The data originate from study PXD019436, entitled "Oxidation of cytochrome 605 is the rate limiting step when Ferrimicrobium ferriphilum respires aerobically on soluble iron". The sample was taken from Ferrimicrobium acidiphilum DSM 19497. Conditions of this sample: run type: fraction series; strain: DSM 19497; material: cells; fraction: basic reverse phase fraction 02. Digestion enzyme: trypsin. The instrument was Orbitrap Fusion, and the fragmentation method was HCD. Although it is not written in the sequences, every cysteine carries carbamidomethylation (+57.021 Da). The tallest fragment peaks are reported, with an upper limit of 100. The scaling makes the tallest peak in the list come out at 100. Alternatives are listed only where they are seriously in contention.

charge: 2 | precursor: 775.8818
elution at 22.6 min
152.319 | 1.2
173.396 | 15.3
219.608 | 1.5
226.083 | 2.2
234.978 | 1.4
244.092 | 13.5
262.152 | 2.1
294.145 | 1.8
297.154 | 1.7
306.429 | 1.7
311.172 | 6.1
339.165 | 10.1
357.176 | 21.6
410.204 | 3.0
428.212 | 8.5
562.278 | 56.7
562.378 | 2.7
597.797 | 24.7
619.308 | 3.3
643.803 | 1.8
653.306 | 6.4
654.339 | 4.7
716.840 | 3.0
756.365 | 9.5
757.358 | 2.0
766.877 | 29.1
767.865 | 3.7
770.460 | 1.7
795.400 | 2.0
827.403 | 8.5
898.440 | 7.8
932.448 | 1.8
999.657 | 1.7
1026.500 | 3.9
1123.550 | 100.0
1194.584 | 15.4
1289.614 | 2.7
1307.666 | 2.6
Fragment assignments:
1123.550 y10
562.278 y10²⁺
766.877 precursor-H2O²⁺
597.797 y11²⁺
357.176 b3
1194.584 y11
244.092 b2
339.165 b3-H2O
756.365 y6
428.212 b4
827.403 y7
898.440 y8
654.339 y12²⁺
1026.500 y9
619.308 y5
410.204 b4-H2O
1289.614 b12
1307.666 y12
226.083 b2-H2O
262.152 y2
795.400 b8
932.448 b9
297.154 internal APQ
Ranking: {"ENIAPQAAHEEVSR": "99%"}
Mods: none; Calculated mass: 1549.7485 Da; Mass error: +0.4 ppm; Explained intensity: 87%; Peptide ends: one end was not made by the enzyme; Residues whose order the peaks leave open: E1-N2, E10-V12, S13-R14